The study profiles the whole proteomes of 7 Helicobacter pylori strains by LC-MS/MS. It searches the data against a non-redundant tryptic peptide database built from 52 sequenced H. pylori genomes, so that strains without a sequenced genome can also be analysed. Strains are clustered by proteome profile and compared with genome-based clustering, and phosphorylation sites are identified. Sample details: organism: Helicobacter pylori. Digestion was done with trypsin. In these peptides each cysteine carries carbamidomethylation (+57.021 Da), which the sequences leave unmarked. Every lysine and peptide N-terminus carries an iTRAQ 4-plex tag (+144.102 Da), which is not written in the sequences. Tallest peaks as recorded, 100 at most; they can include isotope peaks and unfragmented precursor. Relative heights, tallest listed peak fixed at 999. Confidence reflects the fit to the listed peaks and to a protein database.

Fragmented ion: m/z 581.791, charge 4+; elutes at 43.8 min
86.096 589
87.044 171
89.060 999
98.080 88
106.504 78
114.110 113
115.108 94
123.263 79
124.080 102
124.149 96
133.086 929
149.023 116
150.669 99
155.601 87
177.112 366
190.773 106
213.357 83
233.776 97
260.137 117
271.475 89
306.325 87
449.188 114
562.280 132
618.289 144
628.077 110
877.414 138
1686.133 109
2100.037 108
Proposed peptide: DPEGAVAHAQDVISDLLCNR
Certainty: 90%
Also possible: none in contention
Modified residues: only the fixed ones; Formula: C94[13C]3H158N29[15N]O34S; Monoisotopic mass: 2323.1348 Da; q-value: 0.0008; Measured neutral mass: 2323.135 Da; Residues the ladder does not order: P2-D11, V12-I13, S14-L16, C18-R20
Labelled peaks:
mz,ion
86.096,immonium L/I
114.110,tag reporter
115.108,tag reporter
260.137,b1
449.188,y3
562.280,y4
618.289,b11²⁺
877.414,y7